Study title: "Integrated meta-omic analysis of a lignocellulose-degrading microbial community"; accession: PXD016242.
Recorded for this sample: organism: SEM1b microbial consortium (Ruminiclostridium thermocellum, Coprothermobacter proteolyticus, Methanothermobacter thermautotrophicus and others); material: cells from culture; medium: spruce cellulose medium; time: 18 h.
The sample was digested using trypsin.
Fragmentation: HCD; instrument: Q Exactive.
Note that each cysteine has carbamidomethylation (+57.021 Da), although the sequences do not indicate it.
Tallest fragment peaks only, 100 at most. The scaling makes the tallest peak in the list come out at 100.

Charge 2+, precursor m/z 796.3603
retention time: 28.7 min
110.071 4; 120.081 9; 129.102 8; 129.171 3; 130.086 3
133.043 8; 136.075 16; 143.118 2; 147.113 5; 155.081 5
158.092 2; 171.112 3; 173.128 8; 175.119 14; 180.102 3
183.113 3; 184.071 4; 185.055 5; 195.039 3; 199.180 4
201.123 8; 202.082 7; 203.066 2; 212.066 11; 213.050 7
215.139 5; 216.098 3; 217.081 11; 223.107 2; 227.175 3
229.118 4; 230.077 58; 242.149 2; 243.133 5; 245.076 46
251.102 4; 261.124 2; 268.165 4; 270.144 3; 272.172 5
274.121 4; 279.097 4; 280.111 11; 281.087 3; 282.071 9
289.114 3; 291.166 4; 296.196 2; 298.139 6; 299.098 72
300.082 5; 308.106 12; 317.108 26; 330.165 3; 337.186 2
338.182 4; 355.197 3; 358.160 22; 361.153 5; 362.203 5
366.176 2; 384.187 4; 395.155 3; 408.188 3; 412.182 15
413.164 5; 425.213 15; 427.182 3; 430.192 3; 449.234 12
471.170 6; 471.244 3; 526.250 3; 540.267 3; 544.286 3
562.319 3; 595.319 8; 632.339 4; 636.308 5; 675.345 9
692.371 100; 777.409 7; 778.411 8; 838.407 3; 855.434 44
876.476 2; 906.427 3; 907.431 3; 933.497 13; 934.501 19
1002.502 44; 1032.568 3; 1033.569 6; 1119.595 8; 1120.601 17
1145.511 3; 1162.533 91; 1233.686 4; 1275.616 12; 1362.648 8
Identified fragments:
m/z 175.12: y1 +R
m/z 338.18: y2 +Y
m/z 425.21: y3 +S
m/z 595.32: y5 +GI
m/z 692.37: y6 +P
m/z 855.43: y7 +Y
m/z 1002.50: y8 +F
m/z 1162.53: y9 +C
m/z 1275.62: y10 +I
m/z 1362.65: y11 +S
m/z 230.08: b2 +ND
m/z 317.11: b3 +S
m/z 430.19: b4 +I
m/z 158.09: y1-NH3
m/z 408.19: y3-NH3
m/z 675.35: y6-NH3
m/z 838.41: y7-NH3
m/z 1145.51: y9-NH3
m/z 212.07: b2-H2O
m/z 213.05: b2-NH3
m/z 299.10: b3-H2O
m/z 300.08: b3-NH3
m/z 412.18: b4-H2O
m/z 413.16: b4-NH3
m/z 202.08: a2
m/z 289.11: a3
m/z 143.12: GI-CO internal
m/z 155.08: PG internal
m/z 171.11: GI internal
m/z 173.13: SI-CO internal
m/z 183.11: SI-H2O internal
m/z 185.06: DS-H2O internal
m/z 201.12: SI internal
m/z 203.07: DS internal
m/z 223.11: SY-CO internal
m/z 251.10: SY internal
m/z 261.12: YP internal
m/z 268.17: PGI internal
m/z 274.12: IC internal
m/z 280.11: CF-CO internal
m/z 308.11: CF internal
m/z 355.20: PGIS internal
m/z 361.15: SIC internal
m/z 471.17: CFY internal
m/z 120.08: immonium F
m/z 133.04: immonium C(cam)
m/z 136.08: immonium Y
Top hit: NDSICFYPGISYR
ID confidence: 99%
PTMs: only the fixed ones
Explained intensity: 68%
Bonds covered: 10 of 12
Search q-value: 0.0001
Precursor neutral mass: 1590.706 Da
Likely co-fragmented peptide: DELLSVGVSQISAGSK (2+), giving y1 147.11, b2 245.08, y3 291.17, b3 358.16, y4 362.20, y5 449.23, b4 471.24, y6 562.32, y8 777.41, y9 876.48, y10 933.50, y11 1032.57, y12 1119.60